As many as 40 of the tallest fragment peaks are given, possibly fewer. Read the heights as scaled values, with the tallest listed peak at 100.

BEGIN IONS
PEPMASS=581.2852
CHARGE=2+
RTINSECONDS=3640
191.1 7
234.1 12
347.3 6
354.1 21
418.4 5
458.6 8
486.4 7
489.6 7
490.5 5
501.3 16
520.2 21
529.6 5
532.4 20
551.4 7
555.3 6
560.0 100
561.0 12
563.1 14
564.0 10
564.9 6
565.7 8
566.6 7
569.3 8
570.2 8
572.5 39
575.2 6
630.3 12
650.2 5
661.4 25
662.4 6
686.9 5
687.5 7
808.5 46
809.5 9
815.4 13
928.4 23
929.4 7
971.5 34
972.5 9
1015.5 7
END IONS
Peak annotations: y2 +SK (234.1), y3 +L (347.3), y4 +A (418.4), y5 +N (532.4), y6 +E (661.4), y7 +F (808.5), y8 +Y (971.5), y8++ (486.4), b1 +[+43.0058]-F (191.1), b2 +Y (354.1), b3 +F (501.3), b4 +E (630.3), b6 +NA (815.4), b7 +L (928.4), b8 +S (1015.5), precursor-H2O++ (572.5), y6 13C (662.4), y7 13C (809.5), b7 13C (929.4), y8 13C (972.5)
Shortlist: {"[+43.0058]-FYFENALSK": 0.90}
Mods: carbamylation on the N-terminus
Molecular formula: C55H76N12O16
Precursor error: +4.8 ppm
Matched intensity: 56%
Backbone bonds with an ion: 8 of 8
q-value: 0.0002
Protein: Calcium/calmodulin-dependent protein kinase type II subunit delta (Camk2d, Q6PHZ2)
Location: 397-405
Taxon: Mus musculus
Order not shown by the fragments: none

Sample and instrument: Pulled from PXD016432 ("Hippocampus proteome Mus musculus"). This one is from Mus musculus. Proteolytic enzyme: trypsin. Acquisition details: instrument Orbitrap Fusion ETD, fragmentation CID. Fragment tolerance: 0.5 m/z.